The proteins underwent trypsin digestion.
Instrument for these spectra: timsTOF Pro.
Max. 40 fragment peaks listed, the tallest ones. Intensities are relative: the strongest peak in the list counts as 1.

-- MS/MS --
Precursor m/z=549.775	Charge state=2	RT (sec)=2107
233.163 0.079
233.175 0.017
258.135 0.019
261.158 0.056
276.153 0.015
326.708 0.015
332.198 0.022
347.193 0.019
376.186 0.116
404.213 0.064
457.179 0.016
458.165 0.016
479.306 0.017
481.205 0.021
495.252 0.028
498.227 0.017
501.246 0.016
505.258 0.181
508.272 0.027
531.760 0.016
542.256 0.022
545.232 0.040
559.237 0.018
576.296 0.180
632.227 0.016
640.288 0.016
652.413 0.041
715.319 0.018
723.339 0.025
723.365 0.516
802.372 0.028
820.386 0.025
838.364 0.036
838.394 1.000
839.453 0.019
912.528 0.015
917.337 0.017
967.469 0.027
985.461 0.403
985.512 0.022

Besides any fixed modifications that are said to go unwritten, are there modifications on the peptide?
Negative.

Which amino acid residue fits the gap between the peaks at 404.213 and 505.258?
A gap of 101.045 fits threonine (T), residue mass 101.048.

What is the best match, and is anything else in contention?
1) LFDFATGAEK (prob. 0.99)

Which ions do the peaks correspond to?
233.16 -> a2 | 261.16 -> b2 | 276.15 -> y2 | 347.19 -> y3 | 376.19 -> b3 | 404.21 -> y4 | 481.21 -> int(FDFA) | 505.26 -> y5 | 576.30 -> y6 | 723.37 -> y7 | 820.39 -> y8-H2O | 838.39 -> y8 | 985.46 -> y9

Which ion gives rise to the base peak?
m/z 838.394 is labelled y8, which refers to the last 8 residues (DFATGAEK), charge 1+.

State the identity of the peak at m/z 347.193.
The peak at m/z 347.193 is y3: the last 3 residues (AEK), charge 1+.

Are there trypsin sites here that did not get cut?
It has none.

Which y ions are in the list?
y2, y3, y4, y5, y6, y7, y8 and y9.